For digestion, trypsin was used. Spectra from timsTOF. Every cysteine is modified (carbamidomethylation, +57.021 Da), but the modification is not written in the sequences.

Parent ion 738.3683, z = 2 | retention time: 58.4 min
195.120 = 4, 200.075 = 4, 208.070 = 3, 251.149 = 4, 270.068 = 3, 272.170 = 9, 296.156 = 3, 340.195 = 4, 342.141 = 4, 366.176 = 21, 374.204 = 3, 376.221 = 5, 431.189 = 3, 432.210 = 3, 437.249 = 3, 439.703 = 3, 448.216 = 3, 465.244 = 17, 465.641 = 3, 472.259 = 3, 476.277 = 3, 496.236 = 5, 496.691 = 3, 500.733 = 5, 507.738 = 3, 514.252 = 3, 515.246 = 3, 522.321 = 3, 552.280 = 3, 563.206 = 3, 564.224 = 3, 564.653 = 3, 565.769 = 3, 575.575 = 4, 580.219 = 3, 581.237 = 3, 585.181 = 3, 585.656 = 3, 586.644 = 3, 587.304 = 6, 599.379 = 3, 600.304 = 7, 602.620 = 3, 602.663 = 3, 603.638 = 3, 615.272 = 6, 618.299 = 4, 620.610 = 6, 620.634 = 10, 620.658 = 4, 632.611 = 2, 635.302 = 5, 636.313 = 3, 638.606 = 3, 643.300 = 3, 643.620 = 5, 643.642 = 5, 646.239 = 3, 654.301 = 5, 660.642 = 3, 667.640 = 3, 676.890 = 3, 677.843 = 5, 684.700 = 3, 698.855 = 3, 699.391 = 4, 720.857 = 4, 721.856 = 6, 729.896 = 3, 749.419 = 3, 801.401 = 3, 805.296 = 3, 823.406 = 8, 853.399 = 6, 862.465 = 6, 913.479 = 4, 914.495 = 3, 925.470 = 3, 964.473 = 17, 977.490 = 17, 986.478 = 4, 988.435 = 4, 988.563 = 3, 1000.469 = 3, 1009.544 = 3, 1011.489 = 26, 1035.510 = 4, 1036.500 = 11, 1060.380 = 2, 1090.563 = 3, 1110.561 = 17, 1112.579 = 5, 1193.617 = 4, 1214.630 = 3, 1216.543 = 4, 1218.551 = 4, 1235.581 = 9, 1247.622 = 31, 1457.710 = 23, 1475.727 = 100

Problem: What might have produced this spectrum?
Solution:
#1 DLHVSTAEFTDLK | confident, 99%

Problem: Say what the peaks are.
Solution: {"precursor": 1475.727, "y11": 1247.622, "y9": 1011.489, "b3": 366.176, "b4": 465.244, "y10": 1110.561, "y7": 823.406, "b8": 853.399, "b9++": 500.733, "b11": 1216.543, "b5": 552.280, "b9": 1000.469, "y4": 476.277, "a4": 437.249}

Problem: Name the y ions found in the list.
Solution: y4, y7, y9, y10 and y11.

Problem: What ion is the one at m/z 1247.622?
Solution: m/z 1247.622, ion y11, the last 11 residues (HVSTAEFTDLK), charge 1+.